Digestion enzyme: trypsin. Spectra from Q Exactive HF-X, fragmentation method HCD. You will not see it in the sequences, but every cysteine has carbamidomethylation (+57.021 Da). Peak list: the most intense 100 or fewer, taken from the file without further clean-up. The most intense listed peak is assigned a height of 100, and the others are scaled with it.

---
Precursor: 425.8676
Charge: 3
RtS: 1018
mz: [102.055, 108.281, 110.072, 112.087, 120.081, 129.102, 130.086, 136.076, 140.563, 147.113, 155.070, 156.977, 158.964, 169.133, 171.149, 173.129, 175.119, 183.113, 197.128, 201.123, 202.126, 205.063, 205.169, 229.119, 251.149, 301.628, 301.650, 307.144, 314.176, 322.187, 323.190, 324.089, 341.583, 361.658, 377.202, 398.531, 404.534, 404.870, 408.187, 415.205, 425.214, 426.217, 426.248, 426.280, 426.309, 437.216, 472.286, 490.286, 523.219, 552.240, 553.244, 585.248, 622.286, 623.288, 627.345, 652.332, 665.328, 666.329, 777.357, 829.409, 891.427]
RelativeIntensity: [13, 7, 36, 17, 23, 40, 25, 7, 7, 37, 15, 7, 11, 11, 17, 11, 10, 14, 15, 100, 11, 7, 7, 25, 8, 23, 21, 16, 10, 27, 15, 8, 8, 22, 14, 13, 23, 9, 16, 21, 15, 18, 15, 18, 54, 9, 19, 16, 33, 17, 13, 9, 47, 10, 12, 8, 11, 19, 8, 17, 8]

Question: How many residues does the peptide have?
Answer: 11 amino acid residues.

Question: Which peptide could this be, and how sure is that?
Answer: M[Oxidation]GEISDHLTEK
Probability: 99%

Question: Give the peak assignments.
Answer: 147.113 -> y1; 377.202 -> y3; 490.286 -> y4; 627.345 -> y5; 314.176 -> y5^2; 829.409 -> y7; 415.205 -> y7^2; 205.063 -> b2; 129.102 -> y1-H2O; 130.086 -> y1-NH3; 585.248 -> b6-CH4SO; 404.534 -> precursor-CH4SO^3; 102.055 -> imm E; 110.072 -> imm H; 404.870 -> precursor-CH4SO^3+i